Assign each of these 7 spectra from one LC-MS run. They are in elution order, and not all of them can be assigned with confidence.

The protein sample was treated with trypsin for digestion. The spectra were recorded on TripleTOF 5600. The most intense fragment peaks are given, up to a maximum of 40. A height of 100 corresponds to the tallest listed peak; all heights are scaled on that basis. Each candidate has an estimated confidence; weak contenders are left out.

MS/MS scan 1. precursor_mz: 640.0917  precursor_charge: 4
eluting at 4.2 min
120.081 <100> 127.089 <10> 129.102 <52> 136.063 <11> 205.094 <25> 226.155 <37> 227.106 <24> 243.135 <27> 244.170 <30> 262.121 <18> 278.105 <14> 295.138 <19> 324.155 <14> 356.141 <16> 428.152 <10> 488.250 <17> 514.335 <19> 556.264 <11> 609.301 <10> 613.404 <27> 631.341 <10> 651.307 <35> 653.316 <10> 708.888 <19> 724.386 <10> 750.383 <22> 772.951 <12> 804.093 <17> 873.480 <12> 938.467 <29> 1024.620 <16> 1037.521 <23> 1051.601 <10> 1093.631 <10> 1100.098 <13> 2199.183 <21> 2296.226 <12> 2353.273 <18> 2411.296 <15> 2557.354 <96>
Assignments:
244.170  y2
514.335  y5
613.404  y6
1024.620  y10
708.888  y13++
2199.183  y20
1100.098  y20++
2296.226  y21
2353.273  y22
804.093  y23+++
205.094  b2
262.121  b3
129.102  y1-H2O
226.155  y2-H2O
1093.631  y11-H3PO4
2557.354  precursor
324.155  int(PPE)
556.264  int(PEEVT)
653.316  int(PPEEVT)
120.081  imm. F
Suggested sequence: FGGPPEEVTVKPKS(ph)PQSVVAAKPK 0.90
Backbone bonds with an ion: 9 of 23; Residues the ladder does not order: P5-K11, P12-S14, P15-V18, A20-K22, P23-K24

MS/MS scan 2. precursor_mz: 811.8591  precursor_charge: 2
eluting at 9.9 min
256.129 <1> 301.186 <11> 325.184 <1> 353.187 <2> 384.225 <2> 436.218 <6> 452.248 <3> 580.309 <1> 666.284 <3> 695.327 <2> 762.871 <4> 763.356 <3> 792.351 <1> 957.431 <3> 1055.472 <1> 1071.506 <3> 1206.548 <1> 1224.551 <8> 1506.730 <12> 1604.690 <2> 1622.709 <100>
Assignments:
301.186  y3
666.284  y6
353.187  b4
452.248  b5
580.309  b6
695.327  b7
957.431  b9
384.225  y4-H3PO4
792.351  b8-H2O
1224.551  b12-H3PO4
325.184  a4
762.871  precursor-H3PO4++
1622.709  precursor
256.129  int(PSA)
Suggested sequence: PPSAVQDDFPST(ph)PGK 0.90 or PPSAVQDDFPS(ph)TPGK 0.10
These differ only in where the modification sits.
Backbone bonds with an ion: 6 of 14; Residues the ladder does not order: P1-A4, D8-F9, P10-T12, P13-K15

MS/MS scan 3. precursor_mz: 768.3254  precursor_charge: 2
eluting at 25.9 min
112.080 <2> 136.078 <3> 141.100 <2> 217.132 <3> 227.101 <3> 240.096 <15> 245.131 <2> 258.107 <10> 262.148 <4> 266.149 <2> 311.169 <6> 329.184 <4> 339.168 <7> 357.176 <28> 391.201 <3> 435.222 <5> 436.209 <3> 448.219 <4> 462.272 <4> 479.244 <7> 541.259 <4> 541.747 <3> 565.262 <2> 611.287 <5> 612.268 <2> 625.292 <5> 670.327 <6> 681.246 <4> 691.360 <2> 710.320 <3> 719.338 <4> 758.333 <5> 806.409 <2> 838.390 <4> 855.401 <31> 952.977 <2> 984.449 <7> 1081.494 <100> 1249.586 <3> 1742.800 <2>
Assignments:
262.148  y2
391.201  y3
448.219  y4
611.287  y5
758.333  y6
855.401  y7
984.449  y8
1081.494  y9
541.259  y9++
681.246  b6
1249.586  y11-H3PO4
625.292  y11-H3PO4++
258.107  b3-H3PO4
357.176  b4-H3PO4
719.338  precursor-H3PO4++
245.131  int(PF)
136.078  imm. Y
Suggested sequence: STS(ph)VPEPFYGESR 0.80 or S(ph)TSVPEPFYGESR 0.10 or ST(ph)SVPEPFYGESR 0.05
These differ only in where the modification sits.

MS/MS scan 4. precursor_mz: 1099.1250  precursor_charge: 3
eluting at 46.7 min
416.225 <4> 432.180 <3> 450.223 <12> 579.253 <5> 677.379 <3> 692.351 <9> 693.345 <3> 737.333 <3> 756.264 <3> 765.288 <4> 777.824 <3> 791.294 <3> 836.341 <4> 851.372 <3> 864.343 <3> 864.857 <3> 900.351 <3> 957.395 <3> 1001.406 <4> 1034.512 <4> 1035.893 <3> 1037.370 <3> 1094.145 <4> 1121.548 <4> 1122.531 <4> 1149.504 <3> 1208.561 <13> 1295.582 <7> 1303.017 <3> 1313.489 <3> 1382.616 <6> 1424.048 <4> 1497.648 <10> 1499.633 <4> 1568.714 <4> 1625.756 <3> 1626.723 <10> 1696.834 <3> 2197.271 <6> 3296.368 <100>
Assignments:
450.223  y4
579.253  y5
692.351  y6
1034.512  y9
1121.548  y10
1208.561  y11
1295.582  y12
1382.616  y13
1497.648  y14
1568.714  y15
1037.370  b8
864.343  b16++
756.264  b13-NH3++
791.294  b14-H2O++
1035.893  b20-NH3++
Suggested sequence: S(ph)M(ox)QSTKYDGAFDTAAGADSSSSNDILESTDK 0.35 or SM(ox)QS(ph)TKYDGAFDTAAGADSSSSNDILESTDK 0.20 or SM(ox)QSTKYDGAFDT(ph)AAGADSSSSNDILESTDK 0.15 or SM(ox)QST(ph)KYDGAFDTAAGADSSSSNDILESTDK 0.10
These differ only in where the modification sits.

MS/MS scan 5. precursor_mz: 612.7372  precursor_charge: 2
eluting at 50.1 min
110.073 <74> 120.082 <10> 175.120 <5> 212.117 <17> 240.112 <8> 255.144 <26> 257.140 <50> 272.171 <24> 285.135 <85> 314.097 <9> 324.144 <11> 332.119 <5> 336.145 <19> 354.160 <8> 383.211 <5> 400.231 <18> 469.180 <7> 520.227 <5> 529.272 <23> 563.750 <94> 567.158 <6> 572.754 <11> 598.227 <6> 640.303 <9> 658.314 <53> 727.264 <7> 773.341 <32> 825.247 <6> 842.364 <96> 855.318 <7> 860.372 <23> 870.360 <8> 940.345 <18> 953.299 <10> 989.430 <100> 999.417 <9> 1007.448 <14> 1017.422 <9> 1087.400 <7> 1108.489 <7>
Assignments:
175.120  y1
272.171  y2
400.231  y3
529.272  y4
658.314  y5
773.341  y6
940.345  y7
1087.400  y8
285.135  b2
567.158  b4
825.247  b6
953.299  b7
255.144  y2-NH3
383.211  y3-NH3
640.303  y5-H2O
842.364  y7-H3PO4
989.430  y8-H3PO4
354.160  b3-H3PO4
469.180  b4-H3PO4
598.227  b5-H3PO4
727.264  b6-H3PO4
855.318  b7-H3PO4
257.140  a2
563.750  precursor-H3PO4++
110.073  imm. H
120.082  imm. F
Suggested sequence: HFS(ph)DEEQPR 0.99
Backbone bonds with an ion: 8 of 8; Residues the ladder does not order: none

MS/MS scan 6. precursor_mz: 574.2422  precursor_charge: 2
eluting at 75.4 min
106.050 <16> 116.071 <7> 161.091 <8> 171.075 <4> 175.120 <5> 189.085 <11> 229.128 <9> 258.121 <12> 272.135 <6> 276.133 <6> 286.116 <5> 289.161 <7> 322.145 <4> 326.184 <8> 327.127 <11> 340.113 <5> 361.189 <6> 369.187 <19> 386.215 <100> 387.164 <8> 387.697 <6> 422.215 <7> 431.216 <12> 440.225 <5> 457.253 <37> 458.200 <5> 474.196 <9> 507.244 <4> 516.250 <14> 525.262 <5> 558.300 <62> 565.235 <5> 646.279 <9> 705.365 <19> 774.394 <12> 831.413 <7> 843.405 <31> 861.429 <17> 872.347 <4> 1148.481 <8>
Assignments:
175.120  y1
289.161  y3
386.215  y4
457.253  y5
229.128  y5++
558.300  y6
705.365  y7
189.085  b2
272.135  y3-NH3
369.187  y4-NH3
440.225  y5-NH3
774.394  y8-H3PO4
387.697  y8-H3PO4++
861.429  y9-H3PO4
431.216  y9-H3PO4++
171.075  b2-H2O
161.091  a2
525.262  precursor-H3PO4++
565.235  precursor-H2O++
Suggested sequence: TSSS(ph)FTAPGGR 0.98
Backbone bonds with an ion: 7 of 10; Residues the ladder does not order: T1-S2, S3-S4

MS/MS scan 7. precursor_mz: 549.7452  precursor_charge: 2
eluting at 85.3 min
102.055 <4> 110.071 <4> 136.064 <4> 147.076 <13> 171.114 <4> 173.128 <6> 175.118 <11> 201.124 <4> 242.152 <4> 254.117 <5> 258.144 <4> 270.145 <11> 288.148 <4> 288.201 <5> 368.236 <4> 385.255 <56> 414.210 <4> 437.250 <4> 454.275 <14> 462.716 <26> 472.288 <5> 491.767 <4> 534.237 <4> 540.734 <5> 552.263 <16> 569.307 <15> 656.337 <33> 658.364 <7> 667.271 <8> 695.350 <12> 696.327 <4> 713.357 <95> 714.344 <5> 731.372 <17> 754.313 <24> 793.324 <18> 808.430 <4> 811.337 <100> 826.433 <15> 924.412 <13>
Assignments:
175.118  y1
288.201  y2
385.255  y3
552.263  y4
667.271  y5
754.313  y6
811.337  y7
924.412  y8
462.716  y8++
368.236  y3-NH3
454.275  y4-H3PO4
534.237  y4-H2O
569.307  y5-H3PO4
656.337  y6-H3PO4
713.357  y7-H3PO4
793.324  y7-H2O
826.433  y8-H3PO4
270.145  b3-H2O
147.076  a2
540.734  precursor-H2O++
171.114  int(LG)
173.128  int(SL-CO)
201.124  int(SL)
258.144  int(SLG)
Suggested sequence: SSLGSDS(ph)PLR 0.99
Backbone bonds with an ion: 8 of 9; Residues the ladder does not order: none